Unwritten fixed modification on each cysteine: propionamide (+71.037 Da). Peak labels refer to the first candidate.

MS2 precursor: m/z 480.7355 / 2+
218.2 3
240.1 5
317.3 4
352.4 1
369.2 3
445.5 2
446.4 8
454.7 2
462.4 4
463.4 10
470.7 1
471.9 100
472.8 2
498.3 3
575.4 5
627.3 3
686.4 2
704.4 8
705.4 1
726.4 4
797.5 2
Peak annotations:
y2: 218.2
y3: 317.3
y4: 446.4
y5: 575.4
y6: 704.4
y6-H2O: 686.4
b2-NH3: 240.1
b3-NH3: 369.2
b4-NH3: 498.3
b5-NH3: 627.3
b6-NH3: 726.4
b7-NH3: 797.5
p-H2O^2+: 471.9
y6 13C: 705.4
Peptide candidates:
1. QQEEEVAK: very high, 99%
PTMs: none
Calculated mass: 959.4560 Da
Observed mass: 959.456 Da
Order not shown by the fragments: A7-K8

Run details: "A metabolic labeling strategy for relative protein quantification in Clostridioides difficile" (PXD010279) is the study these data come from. Sampled organism(s): Clostridioides difficile 630. Cytosolic protein from sonicated cells, 14N sample mixed 1:1 with 15N heavy standard, SDS-PAGE with 10 gel slices, in-gel trypsin digestion, iRT peptides; nanoLC C18 80 min gradient, LTQ Orbitrap Velos Pro, top-20 DDA. Sample details: strain: 630Δerm; material: cells; extract: cytosolic protein fraction; medium: brain heart infusion (BHI) complex medium; time: late exponential phase; internal standard: 15N-labelled cells grown on 15N-CDCM. Protease: trypsin. Instrument: LTQ Orbitrap Velos; fragmentation: CID. Expect fragment mass errors of up to 0.5 m/z.